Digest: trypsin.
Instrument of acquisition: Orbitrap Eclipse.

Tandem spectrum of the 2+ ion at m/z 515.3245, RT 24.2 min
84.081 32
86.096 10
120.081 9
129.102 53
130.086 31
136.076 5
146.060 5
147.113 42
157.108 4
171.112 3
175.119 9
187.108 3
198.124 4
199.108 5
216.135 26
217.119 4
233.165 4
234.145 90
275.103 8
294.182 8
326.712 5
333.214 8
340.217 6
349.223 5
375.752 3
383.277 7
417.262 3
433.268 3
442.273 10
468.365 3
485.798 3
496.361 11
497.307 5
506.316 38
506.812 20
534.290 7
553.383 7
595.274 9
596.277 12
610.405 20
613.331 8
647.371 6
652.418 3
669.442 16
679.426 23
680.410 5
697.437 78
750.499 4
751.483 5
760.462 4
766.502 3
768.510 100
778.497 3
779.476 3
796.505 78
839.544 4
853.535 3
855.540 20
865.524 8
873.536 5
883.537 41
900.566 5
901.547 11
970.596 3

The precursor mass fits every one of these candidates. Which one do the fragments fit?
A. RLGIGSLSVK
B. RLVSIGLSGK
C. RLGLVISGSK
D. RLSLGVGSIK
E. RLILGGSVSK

The answer is E.

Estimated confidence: 99%
Fragment matches:
  84.081 imm. K-NH3
  86.096 imm. L/I
  129.102 y1-H2O
  130.086 y1-NH3
  147.113 y1
  171.112 int(LG)
  187.108 int(SV)
  216.135 y2-H2O
  217.119 y2-NH3
  234.145 y2
  333.214 y3
  340.217 b7-H2O^2
  349.223 b7^2
  383.277 b3
  433.268 b9-H2O^2
  442.273 b9^2
  468.365 a4
  496.361 b4
  506.316 parent-H2O^2
  506.812 parent-NH3^2
  534.290 y6
  553.383 b5
  610.405 b6
  647.371 y7
  669.442 a7
  679.426 b7-H2O
  680.410 b7-NH3
  697.437 b7
  760.462 y8
  768.510 a8
  778.497 b8-H2O
  779.476 b8-NH3
  796.505 b8
  855.540 a9
  865.524 b9-H2O
  873.536 y9
  883.537 b9